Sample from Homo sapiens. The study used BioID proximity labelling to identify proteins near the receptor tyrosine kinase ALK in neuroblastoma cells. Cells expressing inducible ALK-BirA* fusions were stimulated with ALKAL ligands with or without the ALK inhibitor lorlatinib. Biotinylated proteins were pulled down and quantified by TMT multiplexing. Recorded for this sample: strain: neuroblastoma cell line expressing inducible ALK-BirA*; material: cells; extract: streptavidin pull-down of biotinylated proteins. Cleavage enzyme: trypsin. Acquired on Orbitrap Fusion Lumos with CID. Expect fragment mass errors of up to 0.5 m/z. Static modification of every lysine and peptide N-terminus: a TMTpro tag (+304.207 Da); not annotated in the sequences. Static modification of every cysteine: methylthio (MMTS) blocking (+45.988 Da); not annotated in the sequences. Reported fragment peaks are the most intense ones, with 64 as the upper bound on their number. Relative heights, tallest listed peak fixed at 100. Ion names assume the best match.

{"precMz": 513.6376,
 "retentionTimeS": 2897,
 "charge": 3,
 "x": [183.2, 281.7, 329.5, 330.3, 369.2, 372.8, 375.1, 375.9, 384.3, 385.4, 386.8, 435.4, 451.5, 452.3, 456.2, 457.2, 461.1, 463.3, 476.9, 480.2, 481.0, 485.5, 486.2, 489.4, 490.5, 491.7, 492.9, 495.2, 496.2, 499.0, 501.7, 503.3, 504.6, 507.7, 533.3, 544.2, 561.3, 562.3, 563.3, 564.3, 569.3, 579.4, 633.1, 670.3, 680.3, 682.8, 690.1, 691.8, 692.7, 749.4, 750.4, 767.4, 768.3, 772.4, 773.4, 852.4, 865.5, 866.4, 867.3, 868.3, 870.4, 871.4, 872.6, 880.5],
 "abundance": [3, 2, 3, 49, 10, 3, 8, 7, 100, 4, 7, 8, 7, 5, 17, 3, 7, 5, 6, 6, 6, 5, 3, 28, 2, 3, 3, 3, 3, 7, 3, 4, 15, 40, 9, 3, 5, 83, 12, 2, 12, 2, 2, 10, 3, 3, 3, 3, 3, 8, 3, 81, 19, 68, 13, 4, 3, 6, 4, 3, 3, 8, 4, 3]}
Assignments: y(3) 369.2, y(4) 456.2, y(5) 569.3, y(6) 670.3, y(7) 767.4, y(7)^2 384.3, y(8) 880.5, y(9)^2 489.4, b(2) 463.3, b(3) 562.3, b(4)^2 330.3, b(5) 772.4, b(11)^2 682.8, y(7)-H2O^2 375.1, b(8)-H2O^2 533.3, p-H2O^3 507.7, y(4) iso1 457.2, b(3) iso1 563.3, y(7) iso1 768.3, b(5) iso1 773.4
Best candidate: GTVPLPTISGHR (firm)
Molecular formula: C62[13C]7H116N18[15N]2O19
Precursor mass error: +0.6 ppm
Share of listed intensity explained: 74%
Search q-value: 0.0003
Protein match: Microtubule-associated protein 1A (MAP1A, P78559)
Neutral mass: 1537.891 Da